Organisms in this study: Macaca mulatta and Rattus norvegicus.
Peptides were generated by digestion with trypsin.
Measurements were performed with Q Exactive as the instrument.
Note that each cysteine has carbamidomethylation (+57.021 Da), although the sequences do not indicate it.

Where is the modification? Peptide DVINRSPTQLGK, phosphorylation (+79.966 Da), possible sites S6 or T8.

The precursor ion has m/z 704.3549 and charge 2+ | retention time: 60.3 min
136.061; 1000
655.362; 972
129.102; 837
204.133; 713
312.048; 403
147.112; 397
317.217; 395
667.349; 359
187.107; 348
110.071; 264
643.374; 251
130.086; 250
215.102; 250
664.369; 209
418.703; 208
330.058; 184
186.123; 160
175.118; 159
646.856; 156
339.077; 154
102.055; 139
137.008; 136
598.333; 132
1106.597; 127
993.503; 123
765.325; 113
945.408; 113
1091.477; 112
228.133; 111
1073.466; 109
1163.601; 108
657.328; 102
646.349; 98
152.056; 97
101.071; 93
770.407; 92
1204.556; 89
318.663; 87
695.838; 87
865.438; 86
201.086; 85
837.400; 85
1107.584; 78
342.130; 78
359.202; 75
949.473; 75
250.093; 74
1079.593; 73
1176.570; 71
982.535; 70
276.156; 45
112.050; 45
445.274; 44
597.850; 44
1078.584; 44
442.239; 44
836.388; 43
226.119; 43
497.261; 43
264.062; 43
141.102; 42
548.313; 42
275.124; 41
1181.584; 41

Position of the modification: S6. Written out: DVINRS(+79.97)PTQLGK. The observation of y6+ at 643.374 and b6+ at 765.325 is consistent with S6 and inconsistent with T8.

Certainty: confident, 99%
Peaks accounted for:
655.362  parent-H3PO4++
129.102  y1-H2O+
204.133  y2+
147.112  y1+
317.217  y3+
667.349  b6-H3PO4+
187.107  a2+
643.374  y6+
130.086  y1-NH3+
215.102  b2+
186.123  y2-H2O+
598.333  b5+
1106.597  b10-H3PO4+
993.503  b9-H3PO4+
765.325  b6+
945.408  b8-H2O+
1091.477  b9+
228.133  IN internal
1073.466  b9-H2O+
1163.601  b11-H3PO4+
101.071  imm. Q
1204.556  b10+
695.838  parent-NH3++
1176.570  y10-NH3+
982.535  y9-H3PO4+
445.274  y4+
597.850  y11-H3PO4++
497.261  b9-H3PO4++
548.313  y10-H3PO4++